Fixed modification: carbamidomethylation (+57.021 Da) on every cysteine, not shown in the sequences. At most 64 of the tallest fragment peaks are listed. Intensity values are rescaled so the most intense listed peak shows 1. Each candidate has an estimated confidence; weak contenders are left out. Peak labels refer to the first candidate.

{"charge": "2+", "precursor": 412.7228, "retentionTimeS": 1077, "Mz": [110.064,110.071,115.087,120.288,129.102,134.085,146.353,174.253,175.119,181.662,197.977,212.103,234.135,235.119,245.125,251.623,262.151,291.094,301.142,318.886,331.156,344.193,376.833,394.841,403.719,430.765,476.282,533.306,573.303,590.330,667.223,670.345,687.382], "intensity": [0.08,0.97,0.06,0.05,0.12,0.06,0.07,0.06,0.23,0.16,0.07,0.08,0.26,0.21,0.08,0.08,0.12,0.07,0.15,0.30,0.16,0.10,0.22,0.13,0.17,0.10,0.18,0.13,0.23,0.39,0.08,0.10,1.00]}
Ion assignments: 175.119 (y1+); 262.151 (y2+); 476.282 (y4+); 590.330 (y5+); 687.382 (y6+); 344.193 (y6++); 235.119 (b2+); 245.125 (y2-NH3+); 573.303 (y5-NH3+); 403.719 (prec-H2O++); 212.103 (internal PN); 110.071 (H immonium)
Call: HPNTLSR, probability 0.98
Theoretical neutral mass: 823.4300 Da
Error: +1.2 ppm
Matched intensity: 60%

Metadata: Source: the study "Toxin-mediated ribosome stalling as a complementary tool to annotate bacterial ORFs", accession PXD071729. Biological source: Mycobacterium tuberculosis H37Rv. enzyme=trypsin. The data come from Orbitrap Eclipse.